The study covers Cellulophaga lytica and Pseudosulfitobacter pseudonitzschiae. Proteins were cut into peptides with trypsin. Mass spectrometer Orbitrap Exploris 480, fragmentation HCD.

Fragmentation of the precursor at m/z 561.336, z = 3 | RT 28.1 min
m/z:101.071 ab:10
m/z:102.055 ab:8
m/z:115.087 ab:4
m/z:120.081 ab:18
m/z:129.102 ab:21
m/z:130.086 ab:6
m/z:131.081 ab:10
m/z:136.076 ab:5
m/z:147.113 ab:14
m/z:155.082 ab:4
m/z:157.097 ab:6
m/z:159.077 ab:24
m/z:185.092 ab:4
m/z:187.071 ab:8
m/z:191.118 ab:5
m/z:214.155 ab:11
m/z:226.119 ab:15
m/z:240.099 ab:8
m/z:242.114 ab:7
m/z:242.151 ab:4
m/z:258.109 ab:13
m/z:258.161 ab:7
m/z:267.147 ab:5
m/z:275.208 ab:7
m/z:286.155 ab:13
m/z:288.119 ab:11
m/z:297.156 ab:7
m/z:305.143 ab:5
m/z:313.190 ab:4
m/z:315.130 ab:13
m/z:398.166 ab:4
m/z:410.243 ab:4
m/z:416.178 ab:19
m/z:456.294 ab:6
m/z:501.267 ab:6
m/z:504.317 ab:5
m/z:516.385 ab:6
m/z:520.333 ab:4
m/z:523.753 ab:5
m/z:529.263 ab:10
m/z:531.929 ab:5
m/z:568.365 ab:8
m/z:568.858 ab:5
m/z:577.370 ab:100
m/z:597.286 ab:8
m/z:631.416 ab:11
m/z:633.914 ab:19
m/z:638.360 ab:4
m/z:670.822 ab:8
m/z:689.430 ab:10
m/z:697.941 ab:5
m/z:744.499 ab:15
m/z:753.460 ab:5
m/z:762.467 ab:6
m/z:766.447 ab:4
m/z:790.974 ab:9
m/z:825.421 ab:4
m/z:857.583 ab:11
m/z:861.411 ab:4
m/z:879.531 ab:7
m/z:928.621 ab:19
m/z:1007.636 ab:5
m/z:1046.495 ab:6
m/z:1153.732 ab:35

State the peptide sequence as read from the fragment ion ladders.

The precursor at m/z 561.336, charge 3+, has a neutral mass of 1680.986 Da.

y ions, from the C-terminus, starting at water plus a proton (19.018):
y1 147.113: +128.095 = K
y2 275.208: +128.095 = K
y4 516.385: +241.177 = a gap that fits K + L/I (order open)
y5 631.416: +115.031 = D
y6 744.499: +113.083 = L/I
y7 857.583: +113.084 = L/I
y8 928.621: +71.038 = A
y10 1153.732: +225.111 = a gap that fits P + Q (order open)
Beyond the last y ion, up to the whole peptide (MH+): 528.26 = a stretch that the mass alone does not identify

b ladder (N-terminus first), start = proton (1.007):
b2 159.077: +158.070 = a gap that fits A + S, or G + T (order open)
b3 288.119: +129.042 = E
b4 416.178: +128.059 = Q
b5 529.263: +113.085 = L/I

The steps fix <158.070>EQL<225.111>ALLD<241.177>KK, where a mass stands for residues that they leave open. L = Leu or Ile.

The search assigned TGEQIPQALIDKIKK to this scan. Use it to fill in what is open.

The gap of 158.070 is TG, calculated 158.069.
The gap of 225.111 is PQ, calculated 225.111.
The gap of 241.177 is KI, calculated 241.179.
The peptide's calculated mass is 1680.977 Da.

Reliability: 0.99
Peaks accounted for:
147.113  y1
275.208  y2
516.385  y4
631.416  y5
744.499  y6
857.583  y7
928.621  y8
1153.732  y10
577.370  y10++
633.914  y11++
697.941  y12++
762.467  y13++
790.974  y14++
159.077  b2
288.119  b3
416.178  b4
529.263  b5
129.102  y1-H2O
130.086  y1-NH3
520.333  y9-NH3++
568.365  y10-H2O++
568.858  y10-NH3++
689.430  y12-NH3++
753.460  y13-H2O++
398.166  b4-H2O
131.081  a2
501.267  a5
187.071  int. GE
214.155  int. QI-CO
226.119  int. PQ
240.099  int. EQ-H2O
242.151  int. QI
258.109  int. EQ
297.156  int. PQA
313.190  int. QAL
315.130  int. GEQ
410.243  int. IPQA
101.071  immonium Q
102.055  immonium E